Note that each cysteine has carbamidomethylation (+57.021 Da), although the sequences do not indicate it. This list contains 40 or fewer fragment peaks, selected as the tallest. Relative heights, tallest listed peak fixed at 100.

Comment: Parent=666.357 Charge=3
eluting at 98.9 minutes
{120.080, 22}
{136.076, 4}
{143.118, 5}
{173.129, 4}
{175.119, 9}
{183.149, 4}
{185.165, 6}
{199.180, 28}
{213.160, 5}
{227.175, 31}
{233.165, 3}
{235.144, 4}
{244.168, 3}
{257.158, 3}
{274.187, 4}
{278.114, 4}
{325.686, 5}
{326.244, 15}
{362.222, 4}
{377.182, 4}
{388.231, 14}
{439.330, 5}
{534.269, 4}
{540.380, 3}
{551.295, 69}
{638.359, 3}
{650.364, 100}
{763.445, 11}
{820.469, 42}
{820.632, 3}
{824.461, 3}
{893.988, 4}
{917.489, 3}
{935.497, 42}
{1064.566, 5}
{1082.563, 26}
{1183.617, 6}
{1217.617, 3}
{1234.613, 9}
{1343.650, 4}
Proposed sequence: LLVLTNCTFDGIVYNVR (99%)
Molecular formula: C90H145N23O26S | Calculated mass: 1996.0452 Da | Protein: Arginine decarboxylase (TGME49_280700, A0A125YK43) | Protein's organism: Toxoplasma gondii | Neutral mass: 1996.049 Da
Labelled peaks:
175.119 → y1
274.187 → y2
388.231 → y3
551.295 → y4
650.364 → y5
325.686 → y5^2+
763.445 → y6
820.469 → y7
935.497 → y8
1082.563 → y9
1183.617 → y10
1343.650 → y11
227.175 → b2
326.244 → b3
439.330 → b4
540.380 → b5
1234.613 → b11
257.158 → y2-NH3
534.269 → y4-NH3
917.489 → y8-H2O
1064.566 → y9-H2O
199.180 → a2
185.165 → internal LV-CO
213.160 → internal LV
278.114 → internal YN
377.182 → internal VYN
120.080 → imm. F
136.076 → imm. Y

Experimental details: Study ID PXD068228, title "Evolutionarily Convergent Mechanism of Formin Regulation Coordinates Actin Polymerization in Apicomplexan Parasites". Taxon: Toxoplasma gondii ME49. Recorded for this sample: strain: ME49; extract: in-gel tryptic digest. Proteins were proteolysed with trypsin. The mass spectrometer was Orbitrap Eclipse.